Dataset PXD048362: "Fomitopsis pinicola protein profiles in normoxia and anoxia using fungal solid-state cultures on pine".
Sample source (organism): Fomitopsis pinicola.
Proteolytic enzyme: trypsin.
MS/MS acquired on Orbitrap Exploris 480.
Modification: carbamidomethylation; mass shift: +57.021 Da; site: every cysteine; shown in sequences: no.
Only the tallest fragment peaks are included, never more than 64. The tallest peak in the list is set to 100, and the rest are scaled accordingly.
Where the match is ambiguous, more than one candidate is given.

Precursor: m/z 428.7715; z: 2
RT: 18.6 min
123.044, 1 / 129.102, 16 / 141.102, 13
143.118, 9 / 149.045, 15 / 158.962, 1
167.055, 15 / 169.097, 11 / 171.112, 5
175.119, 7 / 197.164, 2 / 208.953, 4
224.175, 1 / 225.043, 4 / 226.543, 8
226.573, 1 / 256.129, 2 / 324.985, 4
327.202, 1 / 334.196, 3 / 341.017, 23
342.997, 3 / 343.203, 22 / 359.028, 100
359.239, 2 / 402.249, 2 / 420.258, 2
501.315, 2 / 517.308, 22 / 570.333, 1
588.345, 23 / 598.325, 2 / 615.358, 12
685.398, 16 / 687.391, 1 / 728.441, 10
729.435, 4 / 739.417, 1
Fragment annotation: y5 = 615.358 | y6 = 728.441 | y1 = 175.119 | y3 = 402.249 | y4 = 501.315 | y5-NH3 = 598.325 | p-NH3(2+) = 420.258 | b2-H2O = 224.175
Putative peptide: KLNVLNR
ID confidence: highly likely
Modifications: none | Molecular formula: C37H69N13O10 | Share of listed intensity explained: 10% | Cleavages seen: 5 of 6 | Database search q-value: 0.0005 | Order not shown by the fragments: L5-N6